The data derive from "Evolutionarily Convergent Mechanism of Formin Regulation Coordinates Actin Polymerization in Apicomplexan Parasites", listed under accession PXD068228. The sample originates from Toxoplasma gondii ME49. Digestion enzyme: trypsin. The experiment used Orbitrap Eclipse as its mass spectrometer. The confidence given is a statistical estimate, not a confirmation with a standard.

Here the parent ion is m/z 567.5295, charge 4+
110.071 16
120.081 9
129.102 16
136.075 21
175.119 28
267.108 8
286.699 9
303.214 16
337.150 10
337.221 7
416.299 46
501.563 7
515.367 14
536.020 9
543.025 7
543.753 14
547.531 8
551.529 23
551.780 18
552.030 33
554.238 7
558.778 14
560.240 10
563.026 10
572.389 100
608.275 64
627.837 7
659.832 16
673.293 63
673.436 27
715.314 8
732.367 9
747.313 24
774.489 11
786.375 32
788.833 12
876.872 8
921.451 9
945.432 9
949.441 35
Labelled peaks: 175.12 is y1, 303.21 is y2, 416.30 is y3, 515.37 is y4, 572.39 is y5, 286.70 is y5^2, 673.44 is y6, 337.22 is y6^2, 774.49 is y7, 659.83 is y11^2, 673.29 is b6, 337.15 is b6^2, 786.38 is b7, 949.44 is b8, 543.75 is b9^2, 608.28 is b10^2, 747.31 is b12^2, 876.87 is b15^2, 627.84 is y11-64^2, 732.37 is y12-18^2, 788.83 is b13-18^2, 921.45 is a8, 551.53 is prec-64^4, 563.03 is prec-18^4, 267.11 is int HE, 110.07 is H immonium, 136.08 is Y immonium, 551.78 is prec-64^4+i, 552.03 is prec-64^4+2i
Best match: TREGNDLYHEMM[Oxidation]TTGVIKR
Estimated probability: 55%
Alternatives: TREGNDLYHEM[Oxidation]MTTGVIKR (confidence 40%)
These differ only in where the modification sits.
From protein: ATP synthase subunit beta (ATPB, A0A125YYY5)
Location: 261-279
Species: Toxoplasma gondii